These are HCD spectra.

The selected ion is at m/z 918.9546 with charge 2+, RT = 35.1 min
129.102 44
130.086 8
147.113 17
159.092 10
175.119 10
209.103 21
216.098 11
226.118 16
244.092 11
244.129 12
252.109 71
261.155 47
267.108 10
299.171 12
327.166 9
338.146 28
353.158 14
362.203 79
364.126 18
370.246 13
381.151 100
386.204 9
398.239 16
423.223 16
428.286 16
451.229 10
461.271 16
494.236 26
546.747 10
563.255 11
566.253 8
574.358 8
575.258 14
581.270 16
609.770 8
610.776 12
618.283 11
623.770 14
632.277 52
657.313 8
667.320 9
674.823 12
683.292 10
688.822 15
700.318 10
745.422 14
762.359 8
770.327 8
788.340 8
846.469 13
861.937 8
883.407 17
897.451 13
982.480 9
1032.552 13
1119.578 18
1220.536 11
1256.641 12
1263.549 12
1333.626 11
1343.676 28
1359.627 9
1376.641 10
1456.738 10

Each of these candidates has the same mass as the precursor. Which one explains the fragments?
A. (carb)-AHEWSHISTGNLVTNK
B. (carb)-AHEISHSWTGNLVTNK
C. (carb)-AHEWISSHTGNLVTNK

B, i.e. (carb)-AHEISHSWTGNLVTNK. Number of matched b and y ions: 17 for A, 22 for B and 17 for C.

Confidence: very strong, 99%
Interpreted peaks: 129.102 = y1-H2O, 130.086 = y1-NH3, 147.113 = y1, 159.092 = imm. W, 216.098 = int. TN, 244.129 = y2-NH3, 252.109 = b2, 261.155 = y2, 267.108 = int. HE, 353.158 = a3, 362.203 = y3, 381.151 = b3, 386.204 = int. TGNL, 461.271 = y4, 494.236 = b4, 546.747 = b9²⁺, 563.255 = b5-H2O, 566.253 = b10-H2O²⁺, 574.358 = y5, 575.258 = b10²⁺, 581.270 = b5, 623.770 = b11-NH3²⁺, 632.277 = b11²⁺, 688.822 = b12²⁺, 700.318 = b6-H2O, 745.422 = y7, 846.469 = y8, 861.937 = y15²⁺, 1032.552 = y9, 1119.578 = y10, 1256.641 = y11, 1263.549 = b11, 1343.676 = y12, 1376.641 = b12